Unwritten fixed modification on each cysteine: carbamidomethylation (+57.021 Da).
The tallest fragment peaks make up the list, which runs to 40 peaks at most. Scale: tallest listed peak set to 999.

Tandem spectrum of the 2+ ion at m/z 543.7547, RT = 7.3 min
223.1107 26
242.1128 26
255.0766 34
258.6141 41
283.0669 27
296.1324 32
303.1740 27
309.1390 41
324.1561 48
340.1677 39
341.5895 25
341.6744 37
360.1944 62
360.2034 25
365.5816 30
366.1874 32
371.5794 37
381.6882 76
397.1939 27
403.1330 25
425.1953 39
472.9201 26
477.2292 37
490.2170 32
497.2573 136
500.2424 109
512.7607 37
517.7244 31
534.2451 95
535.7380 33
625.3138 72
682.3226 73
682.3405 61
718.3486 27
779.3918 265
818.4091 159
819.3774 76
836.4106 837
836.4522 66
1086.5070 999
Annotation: 303.1740 (y2), 360.2034 (y3), 497.2573 (y4), 625.3138 (y5), 682.3405 (y6), 341.6744 (y6²⁺), 779.3918 (y7), 836.4106 (y8), 500.2424 (y9²⁺), 381.6882 (y7-NH3²⁺), 819.3774 (y8-NH3), 223.1107 (a2), 1086.5070 (prec)
Candidate sequences:
1. SYGPGQHGQR - firm, 99%
Modifications: none; Theoretical neutral mass: 1085.5003 Da; Intensity explained: 70%; Backbone bonds with an ion: 8 of 9; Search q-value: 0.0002; Observed mass: 1085.495 Da

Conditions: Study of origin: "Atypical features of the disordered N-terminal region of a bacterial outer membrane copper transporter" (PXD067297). The biological material was derived from Caulobacter vibrioides NA1000. Sample details: strain: NA1000; medium: PYE. The digestion used trypsin. The mass spectrometer was timsTOF Pro.